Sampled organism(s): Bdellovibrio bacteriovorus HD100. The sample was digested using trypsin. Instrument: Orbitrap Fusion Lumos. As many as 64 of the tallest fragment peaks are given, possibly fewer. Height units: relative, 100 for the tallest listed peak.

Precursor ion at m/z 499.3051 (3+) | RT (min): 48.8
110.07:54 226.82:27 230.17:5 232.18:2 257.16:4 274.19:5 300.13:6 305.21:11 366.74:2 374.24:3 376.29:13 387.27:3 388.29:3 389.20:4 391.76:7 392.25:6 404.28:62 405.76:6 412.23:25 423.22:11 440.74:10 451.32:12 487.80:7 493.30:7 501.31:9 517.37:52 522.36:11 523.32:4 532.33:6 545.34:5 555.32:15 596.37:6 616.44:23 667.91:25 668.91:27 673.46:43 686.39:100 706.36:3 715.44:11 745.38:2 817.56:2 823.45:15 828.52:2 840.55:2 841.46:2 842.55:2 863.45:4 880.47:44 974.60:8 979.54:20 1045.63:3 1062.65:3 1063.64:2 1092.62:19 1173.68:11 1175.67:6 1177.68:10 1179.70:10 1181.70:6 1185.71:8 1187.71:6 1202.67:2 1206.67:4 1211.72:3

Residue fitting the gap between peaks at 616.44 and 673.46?
The difference is 57.02, which corresponds to glycine (G), residue mass 57.02.

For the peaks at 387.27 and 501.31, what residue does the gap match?
The gap is 114.04, which matches asparagine (N), residue mass 114.04.

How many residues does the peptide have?
Its length is 11 residues.

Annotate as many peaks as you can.
imm(H) (110.07) | y2-NH3+ (257.16) | y2+ (274.19) | int GQN (300.13) | cleaved tag (305.21) | a1+ (376.29) | y3+ (387.27) | b1+ (404.28) | b5++ (405.76) | y7++ (412.23) | y8++ (440.74) | p-H2O+++ (493.30) | y4+ (501.31) | b2+ (517.37) | b8++ (555.32) | b3+ (616.44) | b4+ (673.46) | y6+ (686.39) | y7+ (823.45) | y8-NH3+ (863.45) | y8+ (880.47) | y9+ (979.54) | y10+ (1092.62)

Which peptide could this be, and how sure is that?
(+304.21)-VIVGHGQNLVR, probability 99%

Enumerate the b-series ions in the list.
b1, b2, b3, b4, b5 and b8.

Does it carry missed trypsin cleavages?
No, none.

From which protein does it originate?
Bifunctional protein GlmU (glmU, Q6MHV9), residues 48 to 58.

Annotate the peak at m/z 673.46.
Peak at m/z 673.46, assigned b4+: the first 4 residues (VIVG), charge 1+.